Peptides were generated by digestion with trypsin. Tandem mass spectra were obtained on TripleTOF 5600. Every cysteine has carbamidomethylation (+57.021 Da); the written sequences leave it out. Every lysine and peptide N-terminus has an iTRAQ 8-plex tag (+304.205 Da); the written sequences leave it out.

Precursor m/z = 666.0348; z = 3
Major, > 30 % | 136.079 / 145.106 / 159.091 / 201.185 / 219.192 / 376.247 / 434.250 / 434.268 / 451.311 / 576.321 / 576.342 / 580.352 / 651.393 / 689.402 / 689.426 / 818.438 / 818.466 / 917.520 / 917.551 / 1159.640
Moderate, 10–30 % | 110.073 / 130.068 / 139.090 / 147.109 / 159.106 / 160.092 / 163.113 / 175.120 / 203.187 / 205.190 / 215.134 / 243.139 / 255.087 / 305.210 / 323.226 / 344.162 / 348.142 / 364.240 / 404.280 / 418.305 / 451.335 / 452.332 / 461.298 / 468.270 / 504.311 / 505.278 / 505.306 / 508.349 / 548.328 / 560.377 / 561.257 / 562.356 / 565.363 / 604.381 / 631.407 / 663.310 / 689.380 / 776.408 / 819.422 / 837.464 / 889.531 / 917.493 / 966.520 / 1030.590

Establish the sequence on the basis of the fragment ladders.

A neutral mass of 1995.083 Da follows from the precursor at m/z 666.0348 with charge 3+.

Start at 19.018 (water plus a proton) and follow the y series from the C-terminus:
y1 451.311: +432.293 = K(+304.21)
y2 580.352: +129.041 = E
y3 651.393: +71.041 = A
y4 837.464: +186.071 = W
y5 966.520: +129.056 = E
Difference between MH+ and the last y ion: 1029.57 = an unresolved gap

Starting from a proton (1.007), the b series reads from the N-terminus:
b1 434.250: +433.243 = E with the terminal +304.21
b2 505.278: +71.028 = A
b3 576.321: +71.043 = A
b4 689.402: +113.081 = L/I
b5 818.438: +129.036 = E
b6 917.520: +99.082 = V
b7 1030.590: +113.070 = L/I
b8 1159.640: +129.050 = E

With a calculated mass of 1995.114 Da, EAALEVIEWAEK is the matched peptide. The masses do not tell L from I, so that choice is not read from the ladders.

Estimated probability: 0.99
Peaks accounted for: 159.09 = imm. W | 160.09 = imm. W 13C | 305.21 = intact tag | 434.25 = b1 | 451.31 = y1 | 505.28 = b2 | 548.33 = a3 | 576.32 = b3 | 580.35 = y2 | 651.39 = y3 | 689.40 = b4 | 818.44 = b5 | 837.46 = y4 | 917.52 = b6 | 966.52 = y5 | 1030.59 = b7 | 1159.64 = b8